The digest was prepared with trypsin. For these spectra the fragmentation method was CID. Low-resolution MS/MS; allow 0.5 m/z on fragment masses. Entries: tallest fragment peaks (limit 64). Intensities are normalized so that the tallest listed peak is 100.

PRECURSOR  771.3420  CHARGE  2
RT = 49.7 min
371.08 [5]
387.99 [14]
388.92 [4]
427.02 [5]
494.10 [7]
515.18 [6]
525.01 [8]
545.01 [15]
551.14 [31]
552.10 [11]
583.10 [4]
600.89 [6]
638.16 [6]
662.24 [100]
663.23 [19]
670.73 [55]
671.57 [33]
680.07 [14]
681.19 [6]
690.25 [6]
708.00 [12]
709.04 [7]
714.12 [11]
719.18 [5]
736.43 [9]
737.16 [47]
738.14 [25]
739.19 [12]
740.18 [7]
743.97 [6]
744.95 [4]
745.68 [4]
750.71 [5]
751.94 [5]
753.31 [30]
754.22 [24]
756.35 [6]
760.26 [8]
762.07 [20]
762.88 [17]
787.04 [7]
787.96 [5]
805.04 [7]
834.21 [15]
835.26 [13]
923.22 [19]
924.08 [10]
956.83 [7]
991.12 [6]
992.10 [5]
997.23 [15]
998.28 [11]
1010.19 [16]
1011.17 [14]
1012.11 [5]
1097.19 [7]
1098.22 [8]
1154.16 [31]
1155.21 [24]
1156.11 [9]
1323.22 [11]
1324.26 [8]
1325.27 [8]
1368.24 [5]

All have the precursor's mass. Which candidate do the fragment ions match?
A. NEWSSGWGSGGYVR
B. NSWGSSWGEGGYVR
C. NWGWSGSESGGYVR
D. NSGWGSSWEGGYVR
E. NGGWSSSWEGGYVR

B, namely NSWGSSWGEGGYVR. Matched b and y ions per candidate: 5 for A, 13 for B, 6 for C, 7 for D and 5 for E.

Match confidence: 99%
Interpreted peaks: b3-NH3 = 371.08 | b3 = 387.99 | b3 13C = 388.92 | b4-H2O = 427.02 | y4 = 494.10 | y5 = 551.14 | y5 13C = 552.10 | y12^2+ = 670.73 | y6 = 680.07 | y6 13C = 681.19 | y13^2+ = 714.12 | y7-H2O = 719.18 | y7 = 737.16 | y7 13C = 738.14 | precursor-H2O^2+ = 762.07 | b7-H2O = 787.04 | b7-H2O 13C = 787.96 | b7 = 805.04 | y8 = 923.22 | y8 13C = 924.08 | b9 = 991.12 | y9 = 1010.19 | y10 = 1097.19 | y11 = 1154.16 | y11 13C = 1155.21